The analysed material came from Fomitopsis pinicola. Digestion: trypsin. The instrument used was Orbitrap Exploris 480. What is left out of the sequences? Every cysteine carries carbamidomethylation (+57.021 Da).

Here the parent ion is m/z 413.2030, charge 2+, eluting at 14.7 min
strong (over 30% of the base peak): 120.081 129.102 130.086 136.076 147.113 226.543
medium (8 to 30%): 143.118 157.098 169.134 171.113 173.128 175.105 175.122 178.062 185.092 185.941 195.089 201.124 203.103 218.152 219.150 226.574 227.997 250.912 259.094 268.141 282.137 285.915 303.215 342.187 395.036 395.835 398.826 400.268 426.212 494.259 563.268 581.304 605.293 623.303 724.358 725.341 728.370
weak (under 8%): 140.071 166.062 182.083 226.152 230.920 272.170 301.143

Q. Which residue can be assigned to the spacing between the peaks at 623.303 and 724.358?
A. Peak-to-peak difference 101.055; matches threonine (T), residue mass 101.048.

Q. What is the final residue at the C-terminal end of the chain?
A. The residue is lysine (K).

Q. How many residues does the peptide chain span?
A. Peptide length = 7 residues.

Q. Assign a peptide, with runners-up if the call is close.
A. TTEEFAK
Estimated probability: 99%

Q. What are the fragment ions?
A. 129.102 (y1-H2O) | 130.086 (y1-NH3) | 120.081 (imm. F) | 147.113 (y1) | 623.303 (y5) | 203.103 (b2) | 724.358 (y6) | 218.152 (y2) | 175.105 (a2) | 494.259 (y4) | 201.124 (y2-NH3) | 185.092 (b2-H2O) | 605.293 (y5-H2O)

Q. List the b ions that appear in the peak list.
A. b2.